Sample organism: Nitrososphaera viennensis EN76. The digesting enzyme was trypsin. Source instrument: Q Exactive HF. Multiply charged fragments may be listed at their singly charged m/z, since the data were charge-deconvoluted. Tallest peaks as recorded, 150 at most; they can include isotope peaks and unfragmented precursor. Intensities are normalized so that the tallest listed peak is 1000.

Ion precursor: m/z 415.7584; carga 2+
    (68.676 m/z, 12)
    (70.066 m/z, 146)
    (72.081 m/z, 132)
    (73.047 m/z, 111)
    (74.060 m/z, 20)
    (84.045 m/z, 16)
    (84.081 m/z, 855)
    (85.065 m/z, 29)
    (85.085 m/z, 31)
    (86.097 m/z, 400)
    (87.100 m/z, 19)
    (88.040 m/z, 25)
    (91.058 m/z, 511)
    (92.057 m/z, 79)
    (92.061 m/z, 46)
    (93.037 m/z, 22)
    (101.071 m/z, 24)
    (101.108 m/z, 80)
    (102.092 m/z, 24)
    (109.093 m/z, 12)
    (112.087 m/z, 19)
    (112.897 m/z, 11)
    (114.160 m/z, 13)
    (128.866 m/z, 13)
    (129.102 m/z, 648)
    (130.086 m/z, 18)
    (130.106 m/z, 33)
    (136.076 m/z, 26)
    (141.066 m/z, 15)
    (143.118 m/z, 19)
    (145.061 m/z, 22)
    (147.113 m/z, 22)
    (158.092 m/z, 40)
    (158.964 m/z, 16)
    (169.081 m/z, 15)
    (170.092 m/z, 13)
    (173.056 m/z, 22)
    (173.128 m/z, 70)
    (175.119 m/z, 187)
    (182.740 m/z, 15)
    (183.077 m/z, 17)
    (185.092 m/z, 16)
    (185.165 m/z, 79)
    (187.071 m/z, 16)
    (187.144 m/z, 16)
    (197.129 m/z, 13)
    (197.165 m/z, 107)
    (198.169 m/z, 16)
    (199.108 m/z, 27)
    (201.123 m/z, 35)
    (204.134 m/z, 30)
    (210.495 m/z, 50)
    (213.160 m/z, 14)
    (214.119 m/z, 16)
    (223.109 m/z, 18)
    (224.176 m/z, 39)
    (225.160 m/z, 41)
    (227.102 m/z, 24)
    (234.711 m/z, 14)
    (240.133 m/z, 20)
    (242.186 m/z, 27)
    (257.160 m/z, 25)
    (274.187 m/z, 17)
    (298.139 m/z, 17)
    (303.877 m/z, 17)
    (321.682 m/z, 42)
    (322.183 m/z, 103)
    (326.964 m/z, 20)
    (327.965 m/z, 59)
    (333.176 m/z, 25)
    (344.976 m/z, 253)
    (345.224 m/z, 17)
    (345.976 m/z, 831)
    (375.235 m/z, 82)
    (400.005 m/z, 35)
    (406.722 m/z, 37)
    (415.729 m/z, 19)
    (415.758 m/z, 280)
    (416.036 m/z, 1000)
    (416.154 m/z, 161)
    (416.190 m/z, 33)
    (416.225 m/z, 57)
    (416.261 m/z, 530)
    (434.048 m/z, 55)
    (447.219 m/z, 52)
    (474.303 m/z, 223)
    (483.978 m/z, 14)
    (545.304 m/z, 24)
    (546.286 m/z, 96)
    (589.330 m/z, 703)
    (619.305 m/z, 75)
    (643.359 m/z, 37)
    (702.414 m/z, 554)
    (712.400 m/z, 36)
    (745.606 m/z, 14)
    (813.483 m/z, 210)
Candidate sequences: {"KLDVTVR": "confident"}
Chemical formula: C36H67N11O11; Monoisotopic mass: 829.5022 Da; Precursor error: +0.1 ppm; From protein: SpaA-like prealbumin fold domain-containing protein (NVIE_030270, A0A060HLB2); Location: 324-330; Taxon: Nitrososphaera viennensis; Order taken from the database: none
Peak assignments: 175.119: y1 | 274.187: y2 | 375.235: y3 | 474.303: y4 | 589.330: y5 | 702.414: y6 | 242.186: b2 | 158.092: y1-NH3 | 257.160: y2-NH3 | 224.176: b2-H2O | 225.160: b2-NH3 | 101.108: a1 | 415.758: parent^2 | 72.081: Imm-V | 74.060: Imm-T | 84.081: Imm-K-NH3 | 86.097: Imm-L/I | 88.040: Imm-D | 112.087: Imm-R-NH3 | 85.085: Imm-K-NH3 iso1 | 87.100: Imm-L/I iso1